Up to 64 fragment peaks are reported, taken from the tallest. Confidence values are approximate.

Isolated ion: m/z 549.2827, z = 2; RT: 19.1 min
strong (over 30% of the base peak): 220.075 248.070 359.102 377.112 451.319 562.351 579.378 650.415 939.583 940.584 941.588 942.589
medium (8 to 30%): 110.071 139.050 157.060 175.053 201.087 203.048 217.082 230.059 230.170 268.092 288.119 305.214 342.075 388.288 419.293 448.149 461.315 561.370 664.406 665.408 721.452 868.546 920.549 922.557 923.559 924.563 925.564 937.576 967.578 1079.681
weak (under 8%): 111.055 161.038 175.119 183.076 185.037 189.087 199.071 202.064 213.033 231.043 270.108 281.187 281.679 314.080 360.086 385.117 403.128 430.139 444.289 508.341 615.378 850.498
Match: C[Carbamidomethyl]SEAAQK[TMTpro]
Conf.: 99%
Formula: C38[13C]7H77N11[15N]2O16S
Mass error: +0.1 ppm
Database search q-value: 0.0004
Precursor neutral mass: 1096.551 Da
Order not shown by the fragments: C1-S2
Interpreted peaks: 220.075 [a(2)], 230.059 [b(2)-H2O], 248.070 [b(2)], 270.108 [internal SEA-H2O], 288.119 [internal SEA], 305.214 [cleaved tag], 359.102 [b(3)-H2O], 377.112 [b(3)], 430.139 [b(4)-H2O], 448.149 [b(4)], 451.319 [y(1)], 561.370 [y(2)-H2O], 562.351 [y(2)-NH3], 579.378 [y(2)], 650.415 [y(3)], 721.452 [y(4)], 850.498 [y(5)]

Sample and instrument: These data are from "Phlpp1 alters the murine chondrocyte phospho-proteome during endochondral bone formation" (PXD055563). Sample origin: Mus musculus. Recorded for this sample: material: chondrocytes; extract: total protein (unenriched); fraction: 09. Digest: trypsin. Which instrument? Orbitrap Fusion Lumos.